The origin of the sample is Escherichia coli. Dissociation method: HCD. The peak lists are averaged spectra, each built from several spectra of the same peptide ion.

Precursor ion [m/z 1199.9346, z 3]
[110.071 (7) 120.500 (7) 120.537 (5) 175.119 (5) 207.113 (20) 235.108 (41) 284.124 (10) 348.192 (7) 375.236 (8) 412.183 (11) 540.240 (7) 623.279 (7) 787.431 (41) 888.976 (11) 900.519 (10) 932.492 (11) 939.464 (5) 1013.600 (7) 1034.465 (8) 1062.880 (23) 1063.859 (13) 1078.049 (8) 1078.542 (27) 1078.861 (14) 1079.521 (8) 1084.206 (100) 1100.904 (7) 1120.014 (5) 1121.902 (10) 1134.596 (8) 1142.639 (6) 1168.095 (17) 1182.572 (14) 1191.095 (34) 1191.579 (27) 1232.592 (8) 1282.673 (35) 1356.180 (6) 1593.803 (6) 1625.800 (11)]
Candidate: SFIPGEQQM[+15.9949]PAQLYQSPTGHELEIIPLSDISR, 90%
Mods: oxidation on M9
Chemical formula: C159H249N41O52S
Bonds covered: 14 of 31
Fragment matches: 110.071 (imm. H), 175.119 (y1), 207.113 (a2), 235.108 (b2), 284.124 (PGE internal), 348.192 (b3), 375.236 (y3), 412.183 (PGEQ internal), 540.240 (PGEQQ internal), 787.431 (y7), 888.976 (y16++), 900.519 (y8), 932.492 (y17++), 1013.600 (y9), 1034.465 (b9), 1078.049 (y19++), 1084.206 (y29+++), 1121.902 (y30+++), 1134.596 (y20++), 1142.639 (y10), 1282.673 (y23++), 1356.180 (y24++), 1593.803 (y29-CH4SO++), 1625.800 (y29++)